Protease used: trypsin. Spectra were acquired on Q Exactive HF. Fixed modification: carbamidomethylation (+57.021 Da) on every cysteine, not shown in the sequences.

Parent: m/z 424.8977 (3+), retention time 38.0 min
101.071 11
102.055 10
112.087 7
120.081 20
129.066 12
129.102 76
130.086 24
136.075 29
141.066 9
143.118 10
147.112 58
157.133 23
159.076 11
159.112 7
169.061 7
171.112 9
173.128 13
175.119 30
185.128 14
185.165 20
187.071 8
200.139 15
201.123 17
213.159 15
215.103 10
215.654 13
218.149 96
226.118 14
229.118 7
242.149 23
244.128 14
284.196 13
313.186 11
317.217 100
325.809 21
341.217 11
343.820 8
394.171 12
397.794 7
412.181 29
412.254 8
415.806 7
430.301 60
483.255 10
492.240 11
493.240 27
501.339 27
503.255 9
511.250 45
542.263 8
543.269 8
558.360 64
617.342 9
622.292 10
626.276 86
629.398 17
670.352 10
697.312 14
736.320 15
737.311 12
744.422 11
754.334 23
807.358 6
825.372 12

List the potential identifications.
EGDKVDAGAIVAK (confidence 99%)

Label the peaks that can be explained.
147.112 (y1+), 218.149 (y2+), 317.217 (y3+), 159.112 (y3++), 430.301 (y4+), 215.654 (y4++), 501.339 (y5+), 558.360 (y6+), 629.398 (y7+), 744.422 (y8+), 187.071 (b2+), 129.102 (y1-H2O+), 130.086 (y1-NH3+), 200.139 (y2-H2O+), 201.123 (y2-NH3+), 169.061 (b2-H2O+), 412.181 (b4-H2O+), 511.250 (b5-H2O+), 626.276 (b6-H2O+), 697.312 (b7-H2O+), 754.334 (b8-H2O+), 825.372 (b9-H2O+), 102.055 (a1+), 159.076 (a2+), 101.071 (int AG-CO), 129.066 (int AG), 143.118 (int VA-CO), 157.133 (int AI-CO), 171.112 (int VA), 185.128 (int AI), 185.165 (int IV-CO), 213.159 (int IV), 215.103 (int VD), 242.149 (int GAI), 244.128 (int DK), 284.196 (int AIV), 313.186 (int AGAI), 341.217 (int GAIV)

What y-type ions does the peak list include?
y1, y2, y3, y4, y5, y6, y7 and y8.

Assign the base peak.
Ion y3+ is the peak at m/z 317.217: the last 3 residues (VAK), charge 1+.

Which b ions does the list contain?
b2.